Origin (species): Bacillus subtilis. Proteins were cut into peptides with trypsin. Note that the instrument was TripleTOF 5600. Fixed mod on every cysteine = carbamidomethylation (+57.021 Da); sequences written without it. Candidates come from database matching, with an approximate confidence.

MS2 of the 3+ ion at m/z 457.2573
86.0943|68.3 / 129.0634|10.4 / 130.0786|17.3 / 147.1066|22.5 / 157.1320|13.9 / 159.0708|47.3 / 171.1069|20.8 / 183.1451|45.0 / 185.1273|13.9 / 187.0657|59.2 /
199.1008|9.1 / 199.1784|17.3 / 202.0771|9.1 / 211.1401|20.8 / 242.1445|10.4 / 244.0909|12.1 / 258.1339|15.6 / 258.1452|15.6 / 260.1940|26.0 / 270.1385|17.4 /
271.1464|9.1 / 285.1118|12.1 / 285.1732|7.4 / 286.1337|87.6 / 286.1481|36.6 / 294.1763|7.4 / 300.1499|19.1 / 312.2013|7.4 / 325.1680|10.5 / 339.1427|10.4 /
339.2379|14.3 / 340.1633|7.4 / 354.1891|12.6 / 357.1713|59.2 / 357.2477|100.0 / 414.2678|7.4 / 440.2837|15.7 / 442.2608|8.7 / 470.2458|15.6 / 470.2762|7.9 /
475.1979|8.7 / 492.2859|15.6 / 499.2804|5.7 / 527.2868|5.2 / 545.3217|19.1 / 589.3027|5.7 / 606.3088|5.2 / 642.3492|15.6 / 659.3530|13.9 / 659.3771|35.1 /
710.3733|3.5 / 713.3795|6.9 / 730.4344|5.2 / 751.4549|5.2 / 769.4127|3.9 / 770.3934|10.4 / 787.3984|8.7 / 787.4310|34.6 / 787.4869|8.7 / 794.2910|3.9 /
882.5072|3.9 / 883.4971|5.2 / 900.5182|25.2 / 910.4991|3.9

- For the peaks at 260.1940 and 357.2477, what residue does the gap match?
  For a gap of 97.0537, the match is proline (P), with residue mass 97.0528.

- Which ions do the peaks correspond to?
  imm. L/I = 86.09 | a3 = 258.15 | y2 = 260.19 | b3 = 286.13 | y3-H2O = 339.24 | b4 = 357.17 | y3 = 357.25 | y4-H2O = 440.28 | y5 = 545.32 | y6-NH3 = 642.35 | y6 = 659.38 | y7-NH3 = 713.38 | y8-H2O = 769.41 | y8-NH3 = 770.39 | y8 = 787.43 | y9-H2O = 882.51 | y9-NH3 = 883.50 | y9 = 900.52

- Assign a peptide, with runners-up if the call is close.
  DAVAIIGANSTPLK
Chance of being right: 0.99

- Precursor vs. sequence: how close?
  By calculation the m/z is 457.2610, which means an error of -8.2 ppm.